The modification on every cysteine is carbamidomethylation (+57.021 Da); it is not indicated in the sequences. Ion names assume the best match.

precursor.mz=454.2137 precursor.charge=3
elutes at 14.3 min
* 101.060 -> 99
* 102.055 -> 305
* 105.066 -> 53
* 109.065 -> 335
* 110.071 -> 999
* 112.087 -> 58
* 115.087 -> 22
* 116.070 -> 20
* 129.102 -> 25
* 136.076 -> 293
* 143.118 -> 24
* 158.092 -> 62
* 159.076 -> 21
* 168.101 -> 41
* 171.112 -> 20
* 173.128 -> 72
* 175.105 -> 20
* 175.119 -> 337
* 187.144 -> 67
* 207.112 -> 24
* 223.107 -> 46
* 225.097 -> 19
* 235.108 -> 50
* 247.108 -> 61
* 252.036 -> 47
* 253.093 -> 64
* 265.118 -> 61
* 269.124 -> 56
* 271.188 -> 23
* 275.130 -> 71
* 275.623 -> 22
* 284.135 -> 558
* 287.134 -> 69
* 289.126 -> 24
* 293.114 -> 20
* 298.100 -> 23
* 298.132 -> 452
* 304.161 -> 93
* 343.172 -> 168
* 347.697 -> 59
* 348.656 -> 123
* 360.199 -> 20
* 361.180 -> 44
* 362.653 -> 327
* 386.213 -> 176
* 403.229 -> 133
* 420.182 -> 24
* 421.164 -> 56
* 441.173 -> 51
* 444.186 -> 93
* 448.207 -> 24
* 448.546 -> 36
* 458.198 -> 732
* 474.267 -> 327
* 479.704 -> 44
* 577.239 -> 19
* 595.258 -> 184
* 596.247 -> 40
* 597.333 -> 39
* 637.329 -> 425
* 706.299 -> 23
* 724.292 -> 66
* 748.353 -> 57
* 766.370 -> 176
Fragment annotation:
- 175.119: y(1)+ +R
- 304.161: y(2)+ +E
- 403.229: y(3)+ +V
- 474.267: y(4)+ +A
- 637.329: y(5)+ +Y
- 766.370: y(6)+ +E
- 343.172: b(3)+ +RAD
- 458.198: b(4)+ +D
- 595.258: b(5)+ +H
- 298.132: b(5)++
- 362.653: b(6)++ +E
- 444.186: b(7)++ +Y
- 479.704: b(8)++ +A
- 158.092: y(1)-NH3+
- 287.134: y(2)-NH3+
- 441.173: b(4)-NH3+
- 289.126: b(5)-H2O++
- 448.207: precursor-H2O+++
- 143.118: int. AV-CO
- 171.112: int. AV
- 207.112: int. YA-CO
- 225.097: int. DH-CO
- 235.108: int. YA
- 253.093: int. DH
- 265.118: int. EY-CO
- 293.114: int. EY
- 102.055: imm E
- 110.071: imm H
- 112.087: imm R-NH3
- 136.076: imm Y
- 448.546: precursor-H2O+++ iso1
Match: RADDHEYAVER
Certainty: very strong
Chemical formula: C56H85N19O21
Calculated mass: 1359.6167 Da
Explained intensity: 70%
Neutral mass: 1359.619 Da

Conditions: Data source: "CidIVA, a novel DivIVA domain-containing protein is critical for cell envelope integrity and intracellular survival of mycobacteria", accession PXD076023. Experimental condition: organism: Mycobacterium smegmatis; material: cell lysate immunoprecipitate; treatment: anti-FLAG pull-down; time: 12 h growth. Protease used: trypsin. For these measurements the instrument was orbitrap and fragmentation was done by HCD.